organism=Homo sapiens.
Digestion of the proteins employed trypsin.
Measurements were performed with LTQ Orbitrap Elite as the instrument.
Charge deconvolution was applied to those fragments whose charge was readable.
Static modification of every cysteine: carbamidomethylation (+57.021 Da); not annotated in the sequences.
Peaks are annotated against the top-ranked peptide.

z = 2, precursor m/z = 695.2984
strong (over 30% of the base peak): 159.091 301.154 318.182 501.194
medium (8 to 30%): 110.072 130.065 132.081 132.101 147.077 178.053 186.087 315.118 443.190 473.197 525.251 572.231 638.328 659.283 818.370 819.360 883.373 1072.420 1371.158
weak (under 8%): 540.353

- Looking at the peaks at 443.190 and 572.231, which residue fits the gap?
  The gap comes to 129.041. The residue that fits is glutamate (E), residue mass 129.043.

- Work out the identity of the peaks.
  y1 132.101 | y2 318.182 | y6 818.370 | b2 186.087 | b4 443.190 | b5 572.231 | b9 1072.420 | internal NEQE 501.194 | immonium W 159.091

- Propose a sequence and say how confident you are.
  ANEQEPCGWWL
Confidence in the match: 0.99